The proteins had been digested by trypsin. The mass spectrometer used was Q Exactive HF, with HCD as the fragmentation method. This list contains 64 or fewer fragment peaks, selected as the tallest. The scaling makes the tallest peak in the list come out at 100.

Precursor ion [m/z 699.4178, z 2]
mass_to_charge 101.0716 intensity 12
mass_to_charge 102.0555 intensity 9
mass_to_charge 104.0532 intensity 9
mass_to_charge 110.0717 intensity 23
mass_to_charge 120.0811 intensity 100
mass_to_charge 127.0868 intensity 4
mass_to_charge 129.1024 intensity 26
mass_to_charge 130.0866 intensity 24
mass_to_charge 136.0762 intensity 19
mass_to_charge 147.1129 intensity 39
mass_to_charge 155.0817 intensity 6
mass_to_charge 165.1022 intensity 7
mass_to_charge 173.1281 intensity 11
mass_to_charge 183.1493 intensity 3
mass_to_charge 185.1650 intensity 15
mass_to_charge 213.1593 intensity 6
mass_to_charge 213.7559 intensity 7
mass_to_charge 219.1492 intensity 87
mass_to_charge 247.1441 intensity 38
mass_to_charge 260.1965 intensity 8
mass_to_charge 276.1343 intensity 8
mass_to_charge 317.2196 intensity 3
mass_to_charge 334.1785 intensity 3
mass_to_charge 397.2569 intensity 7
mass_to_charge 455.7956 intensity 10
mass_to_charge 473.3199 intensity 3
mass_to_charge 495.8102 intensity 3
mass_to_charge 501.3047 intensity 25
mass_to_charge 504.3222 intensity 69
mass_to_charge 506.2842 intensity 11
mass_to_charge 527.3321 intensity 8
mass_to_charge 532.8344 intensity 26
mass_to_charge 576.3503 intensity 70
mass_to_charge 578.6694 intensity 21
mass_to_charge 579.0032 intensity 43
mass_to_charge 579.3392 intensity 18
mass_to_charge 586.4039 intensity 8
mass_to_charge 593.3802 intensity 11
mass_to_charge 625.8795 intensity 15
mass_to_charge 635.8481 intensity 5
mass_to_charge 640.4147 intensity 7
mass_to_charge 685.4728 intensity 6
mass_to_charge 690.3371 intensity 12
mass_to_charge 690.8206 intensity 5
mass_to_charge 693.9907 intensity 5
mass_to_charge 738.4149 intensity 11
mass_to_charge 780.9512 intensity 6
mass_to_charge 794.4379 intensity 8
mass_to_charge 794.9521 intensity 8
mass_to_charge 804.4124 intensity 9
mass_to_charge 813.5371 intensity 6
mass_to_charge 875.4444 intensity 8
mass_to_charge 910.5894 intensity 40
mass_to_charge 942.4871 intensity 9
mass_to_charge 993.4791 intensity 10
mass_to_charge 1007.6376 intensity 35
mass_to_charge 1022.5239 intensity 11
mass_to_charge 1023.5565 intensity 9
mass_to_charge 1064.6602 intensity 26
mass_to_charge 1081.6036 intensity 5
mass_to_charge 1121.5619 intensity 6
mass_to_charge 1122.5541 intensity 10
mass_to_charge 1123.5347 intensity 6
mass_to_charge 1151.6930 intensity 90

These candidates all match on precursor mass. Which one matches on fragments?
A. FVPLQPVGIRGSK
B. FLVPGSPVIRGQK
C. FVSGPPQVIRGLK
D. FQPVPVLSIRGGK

Candidate C: FVSGPPQVIRGLK. b and y ion matches: 5 for A, 2 for B, 18 for C and 3 for D.

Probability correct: 0.99
Matched peaks:
ion	m/z
y1	147.1129
y2	260.1965
y3	317.2196
y4	473.3199
y5	586.4039
y6	685.4728
y7	813.5371
y8	910.5894
y8²⁺	455.7956
y9	1007.6376
y9²⁺	504.3222
y10	1064.6602
y10²⁺	532.8344
y11	1151.6930
y11²⁺	576.3503
y12²⁺	625.8795
b2	247.1441
b3	334.1785
y1-H2O	129.1024
y1-NH3	130.0866
y9-NH3²⁺	495.8102
a2	219.1492
int. GP-CO	127.0868
int. GP	155.0817
int. VI-CO	185.1650
int. VI	213.1593
imm. Q	101.0716
imm. F	120.0811